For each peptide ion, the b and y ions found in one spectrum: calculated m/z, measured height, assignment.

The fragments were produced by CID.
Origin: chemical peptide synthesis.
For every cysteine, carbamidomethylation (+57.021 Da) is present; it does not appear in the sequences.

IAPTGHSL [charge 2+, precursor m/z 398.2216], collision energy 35
132.102 -> 1 = y1
185.128 -> 13 = b2
207.111 -> 1 = y4++
219.134 -> 1 = y2
257.635 -> 1 = y5++
282.181 -> 1 = b3
306.161 -> 100 = y6++
332.674 -> 1 = b7++
341.680 -> 1 = y7++
356.193 -> 1 = y3
383.229 -> 1 = b4
413.214 -> 1 = y4
440.250 -> 1 = b5
514.262 -> 1 = y5
577.309 -> 1 = b6
611.315 -> 35 = y6
664.341 -> 1 = b7
682.352 -> 1 = y7

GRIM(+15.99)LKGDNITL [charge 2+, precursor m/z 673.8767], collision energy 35
214.130 -> 5 = b2
233.150 -> 11 = y2
327.214 -> 7 = b3
346.234 -> 2 = y3
358.218 -> 2 = b6++
386.729 -> 1 = b7++
437.256 -> 1 = y8++
444.242 -> 15 = b8++
460.277 -> 13 = y4
474.249 -> 36 = b4
501.263 -> 27 = b9++
557.805 -> 82 = b10++
575.304 -> 2 = y5
587.333 -> 55 = b5
608.329 -> 100 = b11++
645.366 -> 7 = y11++
715.428 -> 59 = b6
760.420 -> 10 = y7
772.450 -> 8 = b7
873.504 -> 9 = y8
887.477 -> 47 = b8
1001.520 -> 10 = b9
1020.539 -> 3 = y9
1114.604 -> 15 = b10
1133.623 -> 3 = y10
1215.651 -> 1 = b11

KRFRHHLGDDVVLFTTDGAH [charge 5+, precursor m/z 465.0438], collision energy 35
143.105 -> 1 = b2++
156.077 -> 10 = y1
200.085 -> 1 = y4++
227.114 -> 1 = y2
242.482 -> 2 = b5+++
250.609 -> 8 = y5++
284.135 -> 10 = y3
285.203 -> 2 = b2
288.168 -> 3 = b6+++
294.690 -> 1 = b4++
301.132 -> 12 = y6++
325.863 -> 54 = b7+++
344.870 -> 18 = b8+++
363.220 -> 4 = b5++
374.667 -> 10 = y7++
383.213 -> 28 = b9+++
399.162 -> 27 = y4
421.555 -> 64 = b10+++
431.209 -> 18 = y8++
431.749 -> 69 = b6++
432.272 -> 69 = b3
454.578 -> 100 = b11+++
488.291 -> 93 = b7++
500.210 -> 27 = y5
516.802 -> 4 = b8++
525.295 -> 42 = b13+++
530.277 -> 2 = y10++
578.613 -> 4 = y16+++
587.791 -> 3 = y11++
588.373 -> 2 = b4
601.258 -> 24 = y6
608.001 -> 17 = b15+++
630.647 -> 1 = y17+++
631.829 -> 48 = b10++
641.683 -> 3 = b16+++
645.304 -> 1 = y12++
673.815 -> 3 = y13++
679.669 -> 1 = y18+++
681.363 -> 76 = b11++
722.712 -> 1 = b19+++
725.432 -> 1 = b5
730.357 -> 52 = y14++
730.897 -> 52 = b12++
731.703 -> 46 = y19+++
748.326 -> 6 = y7
787.439 -> 15 = b13++
860.973 -> 1 = b14++
861.410 -> 1 = y8
862.491 -> 1 = b6
867.416 -> 1 = y16++
911.497 -> 1 = b15++
945.466 -> 1 = y17++
975.575 -> 1 = b7
1048.045 -> 1 = b18++
1083.564 -> 1 = b19++
1174.574 -> 1 = y11

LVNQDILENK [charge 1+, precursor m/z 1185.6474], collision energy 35
390.198 -> 8 = y3
455.261 -> 17 = b4
503.282 -> 75 = y4
570.288 -> 44 = b5
616.366 -> 97 = y5
683.372 -> 69 = b6
731.393 -> 40 = y6
796.456 -> 45 = b7
859.452 -> 16 = y7
925.499 -> 56 = b8
973.495 -> 100 = y8
1039.542 -> 23 = b9
1072.563 -> 8 = y9

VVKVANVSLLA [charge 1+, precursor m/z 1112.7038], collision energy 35
327.239 -> 1 = b3
426.307 -> 2 = b4
497.345 -> 2 = b5
502.324 -> 1 = y5
611.388 -> 3 = b6
616.366 -> 1 = y6
687.404 -> 1 = y7
710.456 -> 21 = b7
786.472 -> 1 = y8
797.488 -> 7 = b8
910.572 -> 41 = b9
914.567 -> 5 = y9
1013.635 -> 1 = y10
1023.656 -> 100 = b10

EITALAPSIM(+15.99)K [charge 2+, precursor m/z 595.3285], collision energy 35
243.134 -> 6 = b2
294.148 -> 6 = y2
296.162 -> 2 = y5++
331.681 -> 1 = y6++
344.182 -> 4 = b3
388.223 -> 2 = y7++
407.232 -> 4 = y3
415.219 -> 10 = b4
423.741 -> 2 = y8++
474.265 -> 14 = y9++
494.264 -> 4 = y4
528.303 -> 49 = b5
530.807 -> 1 = y10++
591.317 -> 4 = y5
662.354 -> 100 = y6
696.393 -> 6 = b7
775.438 -> 30 = y7
783.425 -> 1 = b8
846.475 -> 11 = y8
896.509 -> 2 = b9
947.523 -> 27 = y9
1043.544 -> 3 = b10
1060.607 -> 1 = y10

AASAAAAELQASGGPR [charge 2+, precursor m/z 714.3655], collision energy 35
230.114 -> 1 = b3
272.172 -> 9 = y2
301.151 -> 2 = b4
329.193 -> 25 = y3
372.188 -> 7 = b5
386.215 -> 100 = y4
393.217 -> 1 = y8++
443.225 -> 11 = b6
473.247 -> 71 = y5
493.257 -> 1 = y10++
514.262 -> 13 = b7
544.284 -> 60 = y6
564.294 -> 1 = y12++
599.812 -> 2 = y13++
643.305 -> 27 = b8
643.328 -> 27 = y14++
672.342 -> 59 = y7
678.847 -> 1 = y15++
756.389 -> 34 = b9
785.426 -> 41 = y8
884.447 -> 41 = b10
914.469 -> 44 = y9
955.484 -> 59 = b11
985.506 -> 42 = y10
1042.516 -> 77 = b12
1056.543 -> 23 = y11
1099.538 -> 18 = b13
1127.580 -> 7 = y12
1156.559 -> 16 = b14
1198.617 -> 1 = y13
1253.612 -> 1 = b15
1285.650 -> 1 = y14

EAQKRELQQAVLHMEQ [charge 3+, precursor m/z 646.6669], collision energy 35
201.087 -> 1 = b2
229.124 -> 1 = b4++
276.119 -> 4 = y2
307.174 -> 1 = b5++
329.146 -> 1 = b3
329.155 -> 1 = y5++
378.689 -> 1 = y6++
407.159 -> 7 = y3
414.208 -> 1 = y7++
428.238 -> 2 = b7++
457.241 -> 1 = b4
478.237 -> 1 = y8++
492.267 -> 4 = b8++
542.266 -> 2 = y9++
544.218 -> 7 = y4
556.296 -> 7 = b9++
591.815 -> 51 = b10++
613.342 -> 3 = b5
657.302 -> 6 = y5
663.330 -> 2 = y11++
697.891 -> 6 = b12++
741.380 -> 8 = y12++
742.384 -> 4 = b6
756.371 -> 10 = y6
766.421 -> 52 = b13++
805.428 -> 8 = y13++
827.408 -> 8 = y7
831.941 -> 55 = b14++
855.468 -> 3 = b7
869.457 -> 4 = y14++
896.462 -> 100 = b15++
955.467 -> 4 = y8
983.527 -> 1 = b8
1083.525 -> 1 = y9
1111.585 -> 1 = b9
1182.623 -> 1 = b10
1196.609 -> 1 = y10
1281.691 -> 1 = b11
1325.652 -> 1 = y11
1394.775 -> 1 = b12

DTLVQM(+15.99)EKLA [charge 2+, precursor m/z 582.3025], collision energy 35
203.139 -> 12 = y2
217.082 -> 3 = b2
304.160 -> 1 = y5++
330.166 -> 14 = b3
331.234 -> 7 = y3
368.189 -> 1 = y6++
417.723 -> 1 = y7++
429.234 -> 27 = b4
460.277 -> 5 = y4
474.265 -> 11 = y8++
481.237 -> 59 = b8++
537.779 -> 100 = b9++
557.293 -> 8 = b5
607.312 -> 10 = y5
704.328 -> 6 = b6
735.371 -> 38 = y6
833.371 -> 18 = b7
834.439 -> 26 = y7
947.523 -> 8 = y8
961.466 -> 80 = b8
1048.571 -> 1 = y9
1074.550 -> 3 = b9